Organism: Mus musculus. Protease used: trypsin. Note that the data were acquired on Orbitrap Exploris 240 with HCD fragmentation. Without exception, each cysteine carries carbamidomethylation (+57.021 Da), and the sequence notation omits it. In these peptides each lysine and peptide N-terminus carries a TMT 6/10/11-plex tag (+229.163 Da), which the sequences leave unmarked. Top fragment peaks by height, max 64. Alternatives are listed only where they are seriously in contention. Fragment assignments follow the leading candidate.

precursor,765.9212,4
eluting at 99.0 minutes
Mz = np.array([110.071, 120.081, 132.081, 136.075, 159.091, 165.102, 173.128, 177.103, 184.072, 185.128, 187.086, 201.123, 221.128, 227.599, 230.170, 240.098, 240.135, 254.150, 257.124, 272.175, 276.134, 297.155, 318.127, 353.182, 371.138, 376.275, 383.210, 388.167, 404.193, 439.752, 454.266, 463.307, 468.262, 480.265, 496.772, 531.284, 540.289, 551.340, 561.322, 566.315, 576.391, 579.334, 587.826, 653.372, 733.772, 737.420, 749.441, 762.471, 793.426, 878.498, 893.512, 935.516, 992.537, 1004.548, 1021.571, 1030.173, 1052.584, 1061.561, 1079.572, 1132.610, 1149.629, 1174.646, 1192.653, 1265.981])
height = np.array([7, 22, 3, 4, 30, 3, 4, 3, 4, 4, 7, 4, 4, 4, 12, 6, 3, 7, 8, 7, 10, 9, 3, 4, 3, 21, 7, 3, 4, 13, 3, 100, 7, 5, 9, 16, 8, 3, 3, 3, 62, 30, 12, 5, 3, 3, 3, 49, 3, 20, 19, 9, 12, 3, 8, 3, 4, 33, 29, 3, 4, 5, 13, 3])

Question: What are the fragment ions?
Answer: 376.275 (y1); 463.307 (y2); 576.391 (y3); 762.471 (y4); 893.512 (y5); 1021.571 (y6); 1149.629 (y7); 480.265 (b2); 579.334 (b3); 878.498 (b5); 935.516 (b6); 992.537 (b7); 1079.572 (b8); 1192.653 (b9); 1004.548 (y6-NH3); 1132.610 (y7-NH3); 566.315 (y7-H2O²⁺); 561.322 (b3-H2O); 1061.561 (b8-H2O); 1174.646 (b9-H2O); 551.340 (a3); 173.128 (int. SI-CO); 185.128 (int. LA); 201.123 (int. SI); 257.124 (int. QQ); 276.134 (int. FQ); 318.127 (int. MW); 388.167 (int. QQM); 404.193 (int. FQQ); 120.081 (Imm-F); 136.075 (Imm-Y); 159.091 (Imm-W); 230.170 (tag ion)

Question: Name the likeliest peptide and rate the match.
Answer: YSVWIGGSILASLSTFQQMWISK (confidence 0.99)